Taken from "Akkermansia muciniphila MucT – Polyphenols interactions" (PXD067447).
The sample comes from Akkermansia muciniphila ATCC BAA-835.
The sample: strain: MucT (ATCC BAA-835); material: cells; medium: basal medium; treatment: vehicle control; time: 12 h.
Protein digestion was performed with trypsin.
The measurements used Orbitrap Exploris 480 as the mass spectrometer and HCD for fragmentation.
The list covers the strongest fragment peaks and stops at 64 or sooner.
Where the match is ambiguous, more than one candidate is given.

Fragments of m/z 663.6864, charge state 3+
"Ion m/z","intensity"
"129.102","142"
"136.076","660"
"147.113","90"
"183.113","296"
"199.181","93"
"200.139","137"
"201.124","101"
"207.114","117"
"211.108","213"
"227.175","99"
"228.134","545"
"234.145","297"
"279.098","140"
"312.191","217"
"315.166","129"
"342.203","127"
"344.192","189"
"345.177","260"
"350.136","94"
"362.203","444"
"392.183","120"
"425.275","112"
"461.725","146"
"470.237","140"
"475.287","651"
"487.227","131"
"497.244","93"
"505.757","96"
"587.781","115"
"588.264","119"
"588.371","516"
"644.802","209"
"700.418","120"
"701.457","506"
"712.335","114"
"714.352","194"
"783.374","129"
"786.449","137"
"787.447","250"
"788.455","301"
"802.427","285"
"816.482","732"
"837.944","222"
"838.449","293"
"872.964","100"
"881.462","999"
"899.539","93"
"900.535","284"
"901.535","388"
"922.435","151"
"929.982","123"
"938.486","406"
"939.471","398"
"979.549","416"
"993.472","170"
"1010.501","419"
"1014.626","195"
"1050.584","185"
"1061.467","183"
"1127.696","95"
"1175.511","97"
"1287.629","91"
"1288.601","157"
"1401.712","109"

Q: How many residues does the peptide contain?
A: It contains 19 residues.

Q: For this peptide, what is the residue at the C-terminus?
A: Lysine, written K.

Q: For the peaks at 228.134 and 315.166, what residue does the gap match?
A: The peaks are 87.032 apart, matching serine (S) with residue mass 87.032.

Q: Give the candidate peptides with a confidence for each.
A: LNSAGRDPGAAYDLLIQSK
Match probability: 99%

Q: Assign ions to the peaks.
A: y1-H2O at 129.102; imm Y at 136.076; y1 at 147.113; int(LL-CO) at 199.181; a2 at 200.139; b2-NH3 at 211.108; int(LL) at 227.175; b2 at 228.134; y2 at 234.145; int(YD) at 279.098; b3 at 315.166; int(DLL) at 342.203; y3-H2O at 344.192; y3-NH3 at 345.177; int(AYD) at 350.136; y3 at 362.203; int(YDL) at 392.183; b10-NH3^2+ at 461.725; b10^2+ at 470.237; y4 at 475.287; b11-NH3^2+ at 497.244; b11^2+ at 505.757; y5 at 588.371; b13^2+ at 644.802; y6 at 701.457; b7 at 714.352; y15^2+ at 802.427; y7 at 816.482; y16^2+ at 837.944; y16^2+ iso1 at 838.449; y17^2+ at 881.462; b10-NH3 at 922.435; y18^2+ at 938.486; b10 at 939.471; y8 at 979.549; b11-NH3 at 993.472; b11 at 1010.501; y9 at 1050.584; b13 at 1288.601

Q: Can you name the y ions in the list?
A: y1, y2, y3, y4, y5, y6, y7, y8, y9, y15, y16, y17 and y18.

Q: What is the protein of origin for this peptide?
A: Uncharacterized protein (Amuc_1910, B2UNK8), residues 58 to 76.